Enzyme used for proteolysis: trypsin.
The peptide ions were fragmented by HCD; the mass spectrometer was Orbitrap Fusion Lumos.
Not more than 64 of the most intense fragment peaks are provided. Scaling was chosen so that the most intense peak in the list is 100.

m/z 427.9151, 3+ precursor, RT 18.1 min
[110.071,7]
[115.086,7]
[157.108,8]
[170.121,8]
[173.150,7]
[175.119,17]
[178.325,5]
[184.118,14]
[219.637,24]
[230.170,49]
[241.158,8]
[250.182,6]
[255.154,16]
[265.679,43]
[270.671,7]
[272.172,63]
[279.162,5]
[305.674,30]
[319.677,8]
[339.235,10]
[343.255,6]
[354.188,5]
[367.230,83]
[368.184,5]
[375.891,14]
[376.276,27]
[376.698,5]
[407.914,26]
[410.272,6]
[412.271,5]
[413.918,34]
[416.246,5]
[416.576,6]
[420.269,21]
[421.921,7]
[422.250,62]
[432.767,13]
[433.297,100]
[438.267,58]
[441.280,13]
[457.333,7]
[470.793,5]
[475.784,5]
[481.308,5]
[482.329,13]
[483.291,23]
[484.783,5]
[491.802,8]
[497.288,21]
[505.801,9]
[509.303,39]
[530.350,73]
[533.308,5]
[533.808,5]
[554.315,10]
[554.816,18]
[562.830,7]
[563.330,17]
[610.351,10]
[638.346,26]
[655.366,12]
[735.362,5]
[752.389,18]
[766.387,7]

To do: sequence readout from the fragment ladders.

The precursor's neutral mass is 1280.723 Da, given m/z 427.9151 and charge 3+.

y series, read from the C-terminus, starting from water plus a proton (19.018):
y1 376.276: +357.258 = K(+229.16)
y2 433.297: +57.021 = G
y3 530.350: +97.053 = P
Mass difference, last y ion to MH+: 751.38 = an unassigned stretch

b series, read from the N-terminus, beginning at a proton (1.007):
b1 367.230: +366.223 = H with the terminal +229.16
b2 438.267: +71.037 = A
b3 509.303: +71.036 = A
b4 638.346: +129.043 = E
b5 752.389: +114.043 = N
MH+ less water exceeds the last b ion by 511.33, corresponding to an unassigned stretch

The match is the peptide (tmt)-HAAENPGK(tmt). Its calculated mass is 1280.724 Da.

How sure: 99%
Identified fragments:
110.071  Imm-H
184.118  b1²⁺
219.637  b2²⁺
230.170  tag ion
255.154  b3²⁺
265.679  y3²⁺
319.677  b4²⁺
339.235  a1
367.230  b1
368.184  b5-NH3²⁺
376.276  y1
376.698  b5²⁺
410.272  a2
433.297  y2
438.267  b2
481.308  a3
509.303  b3
530.350  y3
610.351  a4
638.346  b4
735.362  b5-NH3
752.389  b5